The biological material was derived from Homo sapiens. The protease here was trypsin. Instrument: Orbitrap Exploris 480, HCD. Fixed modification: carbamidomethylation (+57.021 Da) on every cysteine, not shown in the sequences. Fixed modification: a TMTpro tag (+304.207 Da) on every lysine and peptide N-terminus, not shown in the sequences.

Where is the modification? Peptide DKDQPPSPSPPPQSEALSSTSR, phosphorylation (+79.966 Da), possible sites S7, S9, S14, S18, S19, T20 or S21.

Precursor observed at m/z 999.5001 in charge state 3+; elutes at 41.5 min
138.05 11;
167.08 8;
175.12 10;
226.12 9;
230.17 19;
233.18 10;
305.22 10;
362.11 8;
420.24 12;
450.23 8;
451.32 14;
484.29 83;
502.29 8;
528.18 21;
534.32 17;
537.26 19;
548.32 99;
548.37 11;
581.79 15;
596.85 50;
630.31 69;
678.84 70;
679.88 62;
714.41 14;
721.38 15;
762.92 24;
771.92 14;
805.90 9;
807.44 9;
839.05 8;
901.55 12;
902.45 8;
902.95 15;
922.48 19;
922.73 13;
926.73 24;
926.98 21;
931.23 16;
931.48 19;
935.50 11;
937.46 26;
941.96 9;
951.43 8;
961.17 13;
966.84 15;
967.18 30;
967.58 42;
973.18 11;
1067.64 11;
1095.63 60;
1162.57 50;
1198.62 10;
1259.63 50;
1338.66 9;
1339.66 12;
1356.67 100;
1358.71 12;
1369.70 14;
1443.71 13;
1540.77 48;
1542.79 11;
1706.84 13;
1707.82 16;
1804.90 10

Result: site S7, DKDQPPS[Phospho]PSPPPQSEALSSTSR. Judged by y14+ at 1443.71 and y15+ at 1540.77, the fit is to S7 and not to S9. Fits S7, not S14: y12++ at 630.31, y13++ at 678.84 and y13+ at 1356.67. Putting the modification on S7 matches y12++ at 630.31, y13++ at 678.84 and y13+ at 1356.67; putting it on S18 does not.

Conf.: 0.99
Fragment ions:
1356.67 y13+
548.32 b4++
484.29 b3++
678.84 y13++
630.31 y12++
679.88 b7-H3PO4++
1095.63 b4+
1162.57 y11+
596.85 b5++
1259.63 y12+
1540.77 y15+
967.18 precursor-H3PO4+++ isotope
937.46 y9+
537.26 y5+
902.95 y18-H3PO4++ isotope
966.84 precursor-H3PO4+++
721.38 y7+
581.79 y11++
771.92 b9-H3PO4++
1706.84 y17-H3PO4+
1443.71 y14+
420.24 b1+
1339.66 y13-NH3+
1067.64 a4+
305.22 tag ion
175.12 y1+
1338.66 y13-H2O+
226.12 internal-QP
362.11 internal-PPS[Phospho]
951.43 y18++
450.23 y4+
902.45 y18-H3PO4++